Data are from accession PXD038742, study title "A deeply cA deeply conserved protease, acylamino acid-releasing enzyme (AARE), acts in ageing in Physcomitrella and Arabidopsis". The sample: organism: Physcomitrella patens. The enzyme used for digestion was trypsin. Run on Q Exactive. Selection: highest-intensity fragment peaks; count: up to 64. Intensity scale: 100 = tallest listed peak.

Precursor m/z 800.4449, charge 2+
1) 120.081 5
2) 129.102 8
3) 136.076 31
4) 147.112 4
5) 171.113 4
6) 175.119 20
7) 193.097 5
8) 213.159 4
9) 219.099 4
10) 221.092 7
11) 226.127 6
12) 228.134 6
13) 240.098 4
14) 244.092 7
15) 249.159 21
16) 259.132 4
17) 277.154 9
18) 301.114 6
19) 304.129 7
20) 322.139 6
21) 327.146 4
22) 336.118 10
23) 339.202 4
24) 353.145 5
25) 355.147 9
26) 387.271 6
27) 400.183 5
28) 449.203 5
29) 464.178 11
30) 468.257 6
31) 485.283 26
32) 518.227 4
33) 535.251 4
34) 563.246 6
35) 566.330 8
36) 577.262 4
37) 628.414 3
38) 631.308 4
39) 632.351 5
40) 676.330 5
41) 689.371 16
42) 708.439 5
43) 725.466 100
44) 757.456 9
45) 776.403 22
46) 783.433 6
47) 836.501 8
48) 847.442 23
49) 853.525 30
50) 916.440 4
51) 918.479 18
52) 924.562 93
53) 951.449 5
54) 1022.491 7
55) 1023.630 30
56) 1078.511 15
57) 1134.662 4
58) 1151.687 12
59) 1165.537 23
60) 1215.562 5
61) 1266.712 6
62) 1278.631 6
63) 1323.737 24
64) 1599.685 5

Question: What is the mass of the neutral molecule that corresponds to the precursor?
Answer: 1598.875 Da, obtained as 2 × (m/z − 1.00728).

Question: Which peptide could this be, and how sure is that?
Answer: IYGDQVAQPGAIIVR - 0.99

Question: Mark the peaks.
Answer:
mz,ion
136.08,imm. Y
171.11,int VA
175.12,y1
193.10,int YG-CO
213.16,int IV
221.09,int YG
228.13,int QV
244.09,int DQ
249.16,a2
277.15,b2
301.11,int GDQ
336.12,int YGD
339.20,int PGAI
387.27,y3
400.18,int GDQV
449.20,b4
464.18,int YGDQ
577.26,b5
628.41,y6
676.33,b6
708.44,y7-NH3
725.47,y7
836.50,y8-NH3
853.53,y8
924.56,y9
1023.63,y10
1134.66,y11-NH3
1151.69,y11
1266.71,y12
1323.74,y13

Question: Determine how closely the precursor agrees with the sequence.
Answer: The deviation from the calculated m/z of 800.4463 is -1.7 ppm.

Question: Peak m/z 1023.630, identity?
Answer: m/z: 1023.630 | Ion: y10 | Description: the last 10 residues (VAQPGAIIVR), charge 1+